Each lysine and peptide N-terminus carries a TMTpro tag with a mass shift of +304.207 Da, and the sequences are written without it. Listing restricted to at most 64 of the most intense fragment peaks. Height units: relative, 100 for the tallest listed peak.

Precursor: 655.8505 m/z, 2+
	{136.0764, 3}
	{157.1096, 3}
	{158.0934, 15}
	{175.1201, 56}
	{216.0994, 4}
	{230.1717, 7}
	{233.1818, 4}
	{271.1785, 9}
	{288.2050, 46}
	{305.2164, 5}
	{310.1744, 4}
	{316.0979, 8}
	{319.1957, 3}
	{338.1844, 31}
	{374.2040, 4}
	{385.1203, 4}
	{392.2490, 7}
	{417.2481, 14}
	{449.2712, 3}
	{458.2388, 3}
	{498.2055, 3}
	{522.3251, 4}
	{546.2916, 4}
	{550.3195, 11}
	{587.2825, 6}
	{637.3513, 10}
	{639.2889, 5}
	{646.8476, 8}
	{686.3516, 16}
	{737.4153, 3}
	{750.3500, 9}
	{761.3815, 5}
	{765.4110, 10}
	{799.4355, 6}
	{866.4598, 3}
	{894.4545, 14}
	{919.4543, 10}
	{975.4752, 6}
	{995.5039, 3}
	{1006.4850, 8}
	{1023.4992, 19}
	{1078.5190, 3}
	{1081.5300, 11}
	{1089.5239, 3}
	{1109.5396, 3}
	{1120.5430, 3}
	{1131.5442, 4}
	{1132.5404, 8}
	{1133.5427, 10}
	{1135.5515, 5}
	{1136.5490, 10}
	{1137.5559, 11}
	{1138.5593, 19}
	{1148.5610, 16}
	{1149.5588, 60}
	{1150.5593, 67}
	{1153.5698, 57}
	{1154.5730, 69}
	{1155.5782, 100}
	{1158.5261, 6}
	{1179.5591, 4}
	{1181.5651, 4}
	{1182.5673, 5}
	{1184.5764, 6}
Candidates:
- SGTSQEELR, almost certain
PTMs: only the fixed ones
Molecular formula: C47[13C]7H92N14[15N]2O21
Calculated monoisotopic mass: 1309.6798 Da
Share of listed intensity explained: 30%
Cleavages seen: 8 of 8
Species: Mus musculus
Precursor neutral mass: 1309.686 Da
Order not shown by the fragments: none
Peak labels:
  175.1201 y1
  288.2050 y2
  417.2481 y3
  546.2916 y4
  761.3815 y6
  919.4543 y8
  392.2490 b1
  449.2712 b2
  550.3195 b3
  637.3513 b4
  765.4110 b5
  894.4545 b6
  1023.4992 b7
  157.1096 y1-18
  158.0934 y1-17
  271.1785 y2-17
  522.3251 a3
  737.4153 a5
  866.4598 a6
  995.5039 a7
  646.8476 prec-18^2
  305.2164 whole tag

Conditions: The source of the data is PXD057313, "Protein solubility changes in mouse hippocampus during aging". Sample origin: Mus musculus. Sample conditions: run type: fraction series; material: hippocampus; fraction: 15. For digestion, trypsin was used. Instrument = Orbitrap Exploris 480; fragmentation = HCD.